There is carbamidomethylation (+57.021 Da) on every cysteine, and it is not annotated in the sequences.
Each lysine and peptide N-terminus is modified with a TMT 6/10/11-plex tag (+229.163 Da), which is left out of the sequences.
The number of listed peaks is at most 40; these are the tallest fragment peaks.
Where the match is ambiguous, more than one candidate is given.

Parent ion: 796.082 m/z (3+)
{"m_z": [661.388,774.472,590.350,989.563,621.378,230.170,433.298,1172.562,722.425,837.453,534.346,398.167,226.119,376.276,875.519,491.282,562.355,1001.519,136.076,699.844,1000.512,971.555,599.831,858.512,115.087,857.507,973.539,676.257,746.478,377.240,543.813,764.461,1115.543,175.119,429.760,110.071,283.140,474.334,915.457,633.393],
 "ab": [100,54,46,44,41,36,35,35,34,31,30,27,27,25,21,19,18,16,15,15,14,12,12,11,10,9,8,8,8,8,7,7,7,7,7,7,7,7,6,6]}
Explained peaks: 136.076 [imm(Y)], 226.119 [int PQ], 230.170 [tag ion], 283.140 [int PQG], 376.276 [y1], 377.240 [b1], 398.167 [int PQGD], 433.298 [y2], 491.282 [b2], 534.346 [y3], 562.355 [a3], 590.350 [b3], 621.378 [y4], 633.393 [a4], 661.388 [b4], 676.257 [int PQGDYD], 722.425 [y5], 746.478 [a5], 774.472 [b5], 837.453 [y6], 857.507 [b6-H2O], 875.519 [b6], 971.555 [b7-H2O], 989.563 [b7], 1000.512 [y7], 1001.519 [y7 isotope], 1115.543 [y8], 1172.562 [y9]
Ranking:
#1 FNVAITNPQGDYDTSTGK, probability 99%
Modified residues: only the fixed ones; Elemental formula: C99[13C]8H166N24[15N]2O35; Bond coverage: 16 of 17; Protein: C1q domain-containing protein (C1QC, A0ABI7YIW5); Residues: 140-157; Organism: Felis catus; Order not fixed by the main ion series: P8-Q9

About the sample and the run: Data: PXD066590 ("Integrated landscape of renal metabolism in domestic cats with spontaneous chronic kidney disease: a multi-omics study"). Taxonomy: Felis catus. The sample: material: kidney medulla. The peptides come from proteins digested with trypsin. Instrument = Orbitrap Fusion Lumos.